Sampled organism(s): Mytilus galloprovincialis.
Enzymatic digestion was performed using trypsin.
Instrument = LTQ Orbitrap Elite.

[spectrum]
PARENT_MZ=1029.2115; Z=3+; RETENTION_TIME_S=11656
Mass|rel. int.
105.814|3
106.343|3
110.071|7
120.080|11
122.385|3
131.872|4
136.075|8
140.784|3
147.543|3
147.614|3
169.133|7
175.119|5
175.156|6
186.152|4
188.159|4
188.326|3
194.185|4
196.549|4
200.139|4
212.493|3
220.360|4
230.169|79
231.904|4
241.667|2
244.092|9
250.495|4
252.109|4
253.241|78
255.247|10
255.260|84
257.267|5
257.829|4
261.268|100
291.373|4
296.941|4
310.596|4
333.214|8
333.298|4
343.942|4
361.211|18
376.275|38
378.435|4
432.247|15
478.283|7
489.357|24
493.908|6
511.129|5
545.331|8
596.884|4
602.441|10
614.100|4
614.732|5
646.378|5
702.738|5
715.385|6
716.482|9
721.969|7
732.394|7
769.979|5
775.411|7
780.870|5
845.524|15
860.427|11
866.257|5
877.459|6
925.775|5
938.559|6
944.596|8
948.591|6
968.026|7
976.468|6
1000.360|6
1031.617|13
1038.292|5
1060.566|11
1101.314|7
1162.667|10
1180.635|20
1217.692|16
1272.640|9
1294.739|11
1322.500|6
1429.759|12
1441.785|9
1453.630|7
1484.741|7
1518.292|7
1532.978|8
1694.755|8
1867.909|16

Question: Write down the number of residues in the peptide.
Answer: The peptide has 21 residues.

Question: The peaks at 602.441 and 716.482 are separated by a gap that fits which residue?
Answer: They sit 114.041 apart, and that matches asparagine (N) (residue mass 114.043).

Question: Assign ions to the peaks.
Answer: 120.080 immonium F, 230.169 intact tag, 333.214 a(1), 361.211 b(1), 376.275 y(1), 432.247 b(2), 489.357 y(2), 545.331 b(3), 602.441 y(3), 715.385 b(9)^2, 716.482 y(4), 845.524 y(5), 860.427 b(6), 944.596 y(6), 1031.617 y(7), 1162.667 y(8), 1217.692 b(7), 1429.759 b(9)

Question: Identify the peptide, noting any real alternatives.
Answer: (+229.16)-MAIGEEK(+229.16)PDEMSFMSVENLIK(+229.16)
ID confidence: 99%
Runners-up: nothing close

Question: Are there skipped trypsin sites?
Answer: There are none.

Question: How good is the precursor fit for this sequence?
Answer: Since the calculated m/z is 1029.2124, the error works out to -0.9 ppm.